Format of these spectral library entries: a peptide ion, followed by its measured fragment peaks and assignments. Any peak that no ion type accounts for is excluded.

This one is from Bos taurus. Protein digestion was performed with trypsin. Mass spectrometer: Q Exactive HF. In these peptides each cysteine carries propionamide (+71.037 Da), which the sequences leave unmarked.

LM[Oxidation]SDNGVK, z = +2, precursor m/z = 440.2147
72.081 13 imm(V)
84.081 6 imm(K-NH3)
86.097 100 imm(L/I)
129.102 12 y1-H2O
130.086 9 y1-NH3
147.112 21 y1
197.127 7 b2-CH4SO
261.125 10 b2
271.138 3 internal-NGV
303.205 3 y3
351.675 7 y7-CH4SO++
374.127 4 internal-SDNG
374.664 2 y7-H2O++
383.671 4 y7++
408.215 19 parent-CH4SO++
417.245 8 y4
532.270 3 y5
601.291 3 y6-H2O
619.301 35 y6
766.336 11 y7
Probability correct: 0.99

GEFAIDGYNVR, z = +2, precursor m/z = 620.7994
86.097 98 imm(L/I)
87.056 9 imm(N)
102.055 6 imm(E)
120.081 100 imm(F)
136.076 31 imm(Y)
157.133 15 internal-AI-CO
159.077 11 a2
175.119 18 y1
185.128 10 internal-AI
187.071 33 b2
191.118 13 internal-FA-CO
219.113 12 internal-FA
300.154 16 internal-AID
334.139 45 b3
377.180 11 a4
405.175 17 b4
551.292 5 y4
608.312 45 y5
723.343 62 y6
836.421 44 y7
907.459 16 y8
Probability correct: 0.99

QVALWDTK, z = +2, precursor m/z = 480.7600
72.081 32 imm(V)
74.061 10 imm(T)
84.045 20 imm(Q-NH3)
84.081 24 imm(K-NH3)
86.097 100 imm(L/I)
101.071 11 a1
129.102 38 y1-H2O
130.086 10 y1-NH3
147.112 27 y1
157.133 14 internal-AL-CO
159.091 9 imm(W)
185.128 11 internal-AL
200.139 28 a2
210.123 14 b2-H2O
228.134 10 b2
230.149 11 y2-H2O
248.160 66 y2
281.159 7 b3-H2O
282.145 5 b3-NH3
363.187 14 y3
394.246 6 b4-H2O
471.754 36 parent-H2O++
549.264 35 y4
662.346 15 y5
695.350 22 b6-H2O
733.387 25 y6
Probability correct: 0.99

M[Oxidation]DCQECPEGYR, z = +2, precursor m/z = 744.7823
175.120 33 y1
437.113 33 b3
621.298 100 y5
795.344 72 y6
924.391 68 y7
1052.455 51 y8
Probability correct: 0.99